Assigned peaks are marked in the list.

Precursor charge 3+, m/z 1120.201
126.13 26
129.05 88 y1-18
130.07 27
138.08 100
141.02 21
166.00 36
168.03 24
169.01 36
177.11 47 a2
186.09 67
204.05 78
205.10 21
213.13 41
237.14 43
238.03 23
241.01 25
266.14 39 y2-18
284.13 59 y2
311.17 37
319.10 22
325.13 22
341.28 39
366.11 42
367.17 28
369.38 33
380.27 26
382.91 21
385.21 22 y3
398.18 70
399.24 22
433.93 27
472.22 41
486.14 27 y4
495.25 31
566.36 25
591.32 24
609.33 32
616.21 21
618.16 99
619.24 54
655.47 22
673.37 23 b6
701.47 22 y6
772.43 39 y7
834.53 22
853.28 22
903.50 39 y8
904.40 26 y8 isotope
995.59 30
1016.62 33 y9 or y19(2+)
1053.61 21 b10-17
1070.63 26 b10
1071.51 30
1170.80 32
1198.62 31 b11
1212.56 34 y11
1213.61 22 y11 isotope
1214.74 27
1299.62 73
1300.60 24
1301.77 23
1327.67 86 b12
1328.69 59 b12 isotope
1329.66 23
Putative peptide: GFQPSRPTAQQEPDGKPASS[Phospho]PVIMASQTTHK
Match confidence: tentative, 50%
Other possibilities: GFQPSRPTAQQEPDGKPAS[Phospho]SPVIMASQTTHK (tentative, 40%)
Source protein: Coatomer subunit beta' (Copb2, O55029)

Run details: Species sampled: Mus musculus. Acquired on Orbitrap Fusion Lumos. Expect fragment mass errors of up to 0.5 m/z.